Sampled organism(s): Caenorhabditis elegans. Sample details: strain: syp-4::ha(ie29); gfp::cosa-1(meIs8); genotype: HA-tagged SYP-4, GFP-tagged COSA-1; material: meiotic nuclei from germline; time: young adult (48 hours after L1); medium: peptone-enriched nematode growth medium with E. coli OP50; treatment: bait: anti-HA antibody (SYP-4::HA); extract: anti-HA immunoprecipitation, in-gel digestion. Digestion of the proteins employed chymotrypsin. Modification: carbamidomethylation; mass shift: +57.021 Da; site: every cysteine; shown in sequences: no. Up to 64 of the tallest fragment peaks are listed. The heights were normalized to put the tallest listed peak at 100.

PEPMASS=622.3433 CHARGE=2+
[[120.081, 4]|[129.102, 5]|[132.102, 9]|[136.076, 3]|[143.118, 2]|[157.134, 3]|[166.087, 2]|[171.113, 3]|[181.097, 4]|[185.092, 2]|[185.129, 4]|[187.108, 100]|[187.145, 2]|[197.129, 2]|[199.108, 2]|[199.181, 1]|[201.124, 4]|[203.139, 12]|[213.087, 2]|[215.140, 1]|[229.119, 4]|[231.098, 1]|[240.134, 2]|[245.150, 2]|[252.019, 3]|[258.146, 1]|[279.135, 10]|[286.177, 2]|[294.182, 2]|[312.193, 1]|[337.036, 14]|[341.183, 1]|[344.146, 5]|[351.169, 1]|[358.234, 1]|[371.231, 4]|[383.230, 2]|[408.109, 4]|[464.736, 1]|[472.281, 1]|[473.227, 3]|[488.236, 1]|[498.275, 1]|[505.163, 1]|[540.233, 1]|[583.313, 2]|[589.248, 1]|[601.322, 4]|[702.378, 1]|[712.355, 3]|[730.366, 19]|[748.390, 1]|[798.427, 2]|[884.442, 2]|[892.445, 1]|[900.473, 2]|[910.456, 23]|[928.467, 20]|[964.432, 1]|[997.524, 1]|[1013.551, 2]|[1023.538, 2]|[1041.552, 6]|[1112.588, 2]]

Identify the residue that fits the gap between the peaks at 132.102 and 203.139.
Gap: 71.037 | Match: alanine (A) | Residue mass: 71.037

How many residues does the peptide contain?
Its length is 11 residues.

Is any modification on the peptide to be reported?
No modification to report.

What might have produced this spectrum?
KEITEEPTIAL 99%

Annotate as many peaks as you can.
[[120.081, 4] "none"|[129.102, 5] "none"|[132.102, 9] "y1"|[136.076, 3] "none"|[143.118, 2] "none"|[157.134, 3] "none"|[166.087, 2] "none"|[171.113, 3] "none"|[181.097, 4] "none"|[185.092, 2] "none"|[185.129, 4] "y2-H2O"|[187.108, 100] "none"|[187.145, 2] "none"|[197.129, 2] "none"|[199.108, 2] "none"|[199.181, 1] "none"|[201.124, 4] "none"|[203.139, 12] "y2"|[213.087, 2] "none"|[215.140, 1] "none"|[229.119, 4] "none"|[231.098, 1] "none"|[240.134, 2] "b2-H2O"|[245.150, 2] "none"|[252.019, 3] "none"|[258.146, 1] "b2"|[279.135, 10] "none"|[286.177, 2] "internal-TIA"|[294.182, 2] "internal-PTI-H2O"|[312.193, 1] "internal-PTI"|[337.036, 14] "none"|[341.183, 1] "none"|[344.146, 5] "none"|[351.169, 1] "none"|[358.234, 1] "none"|[371.231, 4] "b3"|[383.230, 2] "internal-PTIA"|[408.109, 4] "none"|[464.736, 1] "b8^2"|[472.281, 1] "b4"|[473.227, 3] "internal-EITE"|[488.236, 1] "none"|[498.275, 1] "none"|[505.163, 1] "none"|[540.233, 1] "none"|[583.313, 2] "b5-H2O"|[589.248, 1] "none"|[601.322, 4] "b5"|[702.378, 1] "none"|[712.355, 3] "b6-H2O"|[730.366, 19] "b6"|[748.390, 1] "none"|[798.427, 2] "none"|[884.442, 2] "none"|[892.445, 1] "none"|[900.473, 2] "a8"|[910.456, 23] "b8-H2O"|[928.467, 20] "b8"|[964.432, 1] "none"|[997.524, 1] "none"|[1013.551, 2] "a9"|[1023.538, 2] "b9-H2O"|[1041.552, 6] "b9"|[1112.588, 2] "b10"]

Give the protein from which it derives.
Sugar phosphate transporter domain-containing protein (C29H12.2, Q18315), residues 263 to 273.

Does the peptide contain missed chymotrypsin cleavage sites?
Count: 0.